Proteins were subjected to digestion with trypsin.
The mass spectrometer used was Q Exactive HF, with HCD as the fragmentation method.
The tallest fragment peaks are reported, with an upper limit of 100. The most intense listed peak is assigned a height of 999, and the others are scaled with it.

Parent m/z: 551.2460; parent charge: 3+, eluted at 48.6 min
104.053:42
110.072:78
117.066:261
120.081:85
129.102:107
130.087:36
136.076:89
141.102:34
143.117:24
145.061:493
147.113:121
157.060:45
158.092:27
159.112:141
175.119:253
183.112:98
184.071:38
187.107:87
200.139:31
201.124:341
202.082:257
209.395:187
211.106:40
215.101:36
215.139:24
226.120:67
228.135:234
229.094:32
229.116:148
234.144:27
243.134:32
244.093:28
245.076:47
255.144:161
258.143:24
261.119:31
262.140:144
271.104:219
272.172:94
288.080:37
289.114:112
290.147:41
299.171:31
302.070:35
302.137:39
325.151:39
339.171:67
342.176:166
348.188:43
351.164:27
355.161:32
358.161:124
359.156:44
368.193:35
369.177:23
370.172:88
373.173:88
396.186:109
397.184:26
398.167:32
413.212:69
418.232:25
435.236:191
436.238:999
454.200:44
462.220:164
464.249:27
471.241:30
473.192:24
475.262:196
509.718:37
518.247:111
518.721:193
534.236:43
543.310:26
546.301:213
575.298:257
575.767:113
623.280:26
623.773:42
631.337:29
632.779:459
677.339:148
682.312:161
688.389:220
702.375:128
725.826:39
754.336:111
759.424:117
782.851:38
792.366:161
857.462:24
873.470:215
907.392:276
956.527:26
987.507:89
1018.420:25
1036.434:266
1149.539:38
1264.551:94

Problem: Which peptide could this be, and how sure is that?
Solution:
1. SGGSVDLEDDMAGKDR [near certain]

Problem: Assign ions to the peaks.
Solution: 145.061 [b2+] | 632.779 [y11++] | 201.124 [int(DL-CO)] | 907.392 [y8+] | 1036.434 [y9+] | 117.066 [a2+] | 202.082 [b3+] | 175.119 [y1+] | 271.104 [b4-H2O+] | 546.301 [y5+] | 475.262 [y4+] | 518.721 [y9++] | 682.312 [y12++] | 792.366 [y7+] | 229.116 [int(DL)] | 677.339 [y6+] | 159.112 [int(SV-CO)] | 358.161 [int(DLE)] | 289.114 [b4+] | 754.336 [y14++] | 1264.551 [y11+] | 370.172 [b5-H2O+] | 187.107 [int(SV)] | 339.171 [y6++] | 245.076 [int(ED)] | 359.156 [int(GSVD)] | 454.200 [y8++] | 623.773 [y11-H2O++] | 104.053 [immonium M] | 290.147 [y2+] | 302.137 [int(SVD)] | 725.826 [y13++] | 184.071 [b3-H2O+] | 782.851 [y15++] | 509.718 [y9-H2O++] | 215.101 [int(VD)] | 243.134 [int(LE)] | 261.119 [a4+] | 158.092 [y1-NH3+] | 1018.420 [y9-H2O+] | 215.139 [int(LE-CO)]
Probably mixed in: LNNAILAEDK [z=2] - 147.113 [y1+] | 228.135 [b2+] | 262.140 [y2+] | 342.176 [b3+] | 413.212 [b4+] | 462.220 [y4+] | 688.389 [y6+] | 759.424 [y7+] | 873.470 [y8+] | 987.507 [y9+]